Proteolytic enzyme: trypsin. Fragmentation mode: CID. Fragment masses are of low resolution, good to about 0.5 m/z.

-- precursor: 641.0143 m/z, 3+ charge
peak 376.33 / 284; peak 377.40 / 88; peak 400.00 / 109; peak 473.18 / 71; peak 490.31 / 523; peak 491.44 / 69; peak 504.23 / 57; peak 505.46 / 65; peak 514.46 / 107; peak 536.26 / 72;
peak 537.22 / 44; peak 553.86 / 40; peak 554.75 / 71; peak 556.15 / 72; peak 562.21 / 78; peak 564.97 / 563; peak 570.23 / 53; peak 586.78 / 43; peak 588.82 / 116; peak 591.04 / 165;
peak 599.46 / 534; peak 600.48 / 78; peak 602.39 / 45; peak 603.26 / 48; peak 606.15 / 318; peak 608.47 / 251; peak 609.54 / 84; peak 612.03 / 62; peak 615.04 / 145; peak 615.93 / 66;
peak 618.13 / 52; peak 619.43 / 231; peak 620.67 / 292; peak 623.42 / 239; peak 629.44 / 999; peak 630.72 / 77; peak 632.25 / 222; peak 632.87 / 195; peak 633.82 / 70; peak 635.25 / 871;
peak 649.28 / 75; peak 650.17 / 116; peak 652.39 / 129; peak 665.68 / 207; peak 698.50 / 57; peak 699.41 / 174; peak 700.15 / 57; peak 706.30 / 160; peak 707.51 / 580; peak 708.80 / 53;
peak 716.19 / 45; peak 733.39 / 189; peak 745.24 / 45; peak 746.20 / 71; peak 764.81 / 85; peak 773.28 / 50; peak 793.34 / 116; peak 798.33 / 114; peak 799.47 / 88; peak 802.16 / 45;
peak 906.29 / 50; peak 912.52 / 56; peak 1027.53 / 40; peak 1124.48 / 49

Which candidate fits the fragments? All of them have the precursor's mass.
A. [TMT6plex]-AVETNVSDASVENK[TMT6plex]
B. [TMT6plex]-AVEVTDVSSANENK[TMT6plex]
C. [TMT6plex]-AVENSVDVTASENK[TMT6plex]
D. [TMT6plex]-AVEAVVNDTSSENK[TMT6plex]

Best fit: D

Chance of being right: 99%
Peak labels:
ion	m/z
y(1)	376.33
y(1) 13C	377.40
y(2)	490.31
y(2) 13C	491.44
b(8)²⁺	514.46
y(8)²⁺	562.21
b(9)²⁺	564.97
b(10)-H2O²⁺	599.46
b(10)²⁺	608.47
y(9)²⁺	612.03
y(3)	619.43
precursor-H2O³⁺	635.25
b(5)	699.41
y(4)	706.30
b(12)-H2O²⁺	707.51
y(5)	793.34
b(6)	798.33
b(7)	912.52
b(8)	1027.53